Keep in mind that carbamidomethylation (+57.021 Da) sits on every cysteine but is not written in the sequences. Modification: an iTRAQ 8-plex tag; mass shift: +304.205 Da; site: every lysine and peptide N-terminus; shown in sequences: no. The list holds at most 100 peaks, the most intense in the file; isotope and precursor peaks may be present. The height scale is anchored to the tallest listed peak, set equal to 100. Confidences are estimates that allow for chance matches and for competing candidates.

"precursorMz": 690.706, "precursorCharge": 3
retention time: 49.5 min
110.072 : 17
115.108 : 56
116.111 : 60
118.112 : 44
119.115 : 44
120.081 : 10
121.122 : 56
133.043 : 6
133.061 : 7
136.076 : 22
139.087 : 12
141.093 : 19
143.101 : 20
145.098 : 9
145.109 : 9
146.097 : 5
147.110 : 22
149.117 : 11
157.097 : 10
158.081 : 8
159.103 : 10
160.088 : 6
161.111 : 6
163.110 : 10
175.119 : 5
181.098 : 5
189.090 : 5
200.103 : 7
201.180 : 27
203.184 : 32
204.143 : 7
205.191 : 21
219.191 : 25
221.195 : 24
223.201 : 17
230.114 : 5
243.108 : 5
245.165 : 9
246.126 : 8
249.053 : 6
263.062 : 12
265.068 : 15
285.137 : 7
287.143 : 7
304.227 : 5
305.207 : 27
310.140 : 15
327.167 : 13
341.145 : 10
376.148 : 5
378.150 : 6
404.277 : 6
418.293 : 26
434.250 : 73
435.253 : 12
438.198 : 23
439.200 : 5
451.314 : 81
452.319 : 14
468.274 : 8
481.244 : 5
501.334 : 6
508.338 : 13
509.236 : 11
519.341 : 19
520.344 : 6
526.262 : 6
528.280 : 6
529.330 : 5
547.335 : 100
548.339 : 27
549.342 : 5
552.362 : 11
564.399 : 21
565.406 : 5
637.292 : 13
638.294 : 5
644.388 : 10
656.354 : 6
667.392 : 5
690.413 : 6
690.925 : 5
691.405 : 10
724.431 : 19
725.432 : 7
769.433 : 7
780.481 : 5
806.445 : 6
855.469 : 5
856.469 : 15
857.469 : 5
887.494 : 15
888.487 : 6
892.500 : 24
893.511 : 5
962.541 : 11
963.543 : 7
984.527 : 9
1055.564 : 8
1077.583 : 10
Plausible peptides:
- ELPPDQAQYCIK (secure, 99%)
Chemical formula: C78[13C]14H148N22[15N]2O27S
Calculated mass: 2069.1077 Da
Intensity explained: 54%
Backbone bonds with an ion: 10 of 11
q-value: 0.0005
Source protein: F-actin cross-linking protein (ACTN2, F1RHL9)
Organism: Sus scrofa
Fragment assignments: 547.335 (b2); 451.314 (y1); 434.250 (b1); 116.111 (tag reporter); 115.108 (tag reporter); 121.122 (tag reporter); 119.115 (tag reporter); 118.112 (tag reporter); 548.339 (b2 M+1); 438.198 (internal PPDQ); 136.076 (Y immonium); 564.399 (y2); 724.431 (y3); 519.341 (a2); 856.469 (b5); 887.494 (y4); 310.140 (internal PPD); 452.319 (y1 M+1); 637.292 (internal PPDQAQ); 435.253 (b1 M+1); 509.236 (internal PPDQA); 644.388 (b3); 341.145 (internal PDQ); 984.527 (b6); 1055.564 (b7); 725.432 (y3 M+1); 133.043 (C(cam) immonium); 520.344 (a2 M+1); 565.406 (y2 M+1); 857.469 (b5 M+1); 439.200 (internal PPDQ M+1); 638.294 (internal PPDQAQ M+1); 549.342 (b2 M+2); 529.330 (b2-H2O)

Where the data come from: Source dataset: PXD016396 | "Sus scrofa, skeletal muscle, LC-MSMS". Sample from Sus scrofa domesticus. Conditions of this sample: run type: fraction series; strain: Duroc x Landrace x Large White crossbred; material: longissimus dorsi skeletal muscle; multiplexed diets: control (1.31% lysine), lysine deficiency (0.83% lysine), lysine rescue, pooled reference; fraction: 10. The digestion used trypsin. Instrument = Orbitrap Fusion; fragmentation = HCD.